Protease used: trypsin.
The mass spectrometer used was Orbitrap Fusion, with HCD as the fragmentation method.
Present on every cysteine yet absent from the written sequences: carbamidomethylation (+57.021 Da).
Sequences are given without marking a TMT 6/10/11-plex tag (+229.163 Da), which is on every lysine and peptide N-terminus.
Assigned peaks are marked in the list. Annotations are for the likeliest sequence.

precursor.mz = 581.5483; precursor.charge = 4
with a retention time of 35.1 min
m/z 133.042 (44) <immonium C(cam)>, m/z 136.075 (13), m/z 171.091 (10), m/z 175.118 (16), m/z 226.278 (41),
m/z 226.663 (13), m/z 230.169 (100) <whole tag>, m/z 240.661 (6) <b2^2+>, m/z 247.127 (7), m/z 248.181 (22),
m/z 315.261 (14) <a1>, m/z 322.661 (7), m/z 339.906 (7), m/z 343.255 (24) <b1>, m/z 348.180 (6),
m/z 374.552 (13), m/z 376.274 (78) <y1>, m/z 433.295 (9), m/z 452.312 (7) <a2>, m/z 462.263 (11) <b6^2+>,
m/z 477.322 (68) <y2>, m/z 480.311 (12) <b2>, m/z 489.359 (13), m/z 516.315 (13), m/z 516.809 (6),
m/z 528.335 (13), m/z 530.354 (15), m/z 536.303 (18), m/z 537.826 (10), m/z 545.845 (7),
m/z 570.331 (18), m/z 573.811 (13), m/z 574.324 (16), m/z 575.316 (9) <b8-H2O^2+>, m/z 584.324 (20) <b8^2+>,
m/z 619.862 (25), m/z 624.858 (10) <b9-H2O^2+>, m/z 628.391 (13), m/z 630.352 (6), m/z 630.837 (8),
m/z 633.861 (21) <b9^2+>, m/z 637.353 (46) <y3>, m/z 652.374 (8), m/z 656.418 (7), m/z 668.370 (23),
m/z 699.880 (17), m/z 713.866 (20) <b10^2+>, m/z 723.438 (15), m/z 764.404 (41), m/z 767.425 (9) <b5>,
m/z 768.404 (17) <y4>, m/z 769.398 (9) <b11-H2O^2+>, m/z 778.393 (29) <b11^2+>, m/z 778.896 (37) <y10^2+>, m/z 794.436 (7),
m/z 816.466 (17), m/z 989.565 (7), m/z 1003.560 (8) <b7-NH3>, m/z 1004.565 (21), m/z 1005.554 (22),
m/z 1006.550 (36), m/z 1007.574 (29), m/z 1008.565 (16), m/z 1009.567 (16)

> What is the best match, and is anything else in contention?
- LHTADRPFVCEMCTK, firm, 99%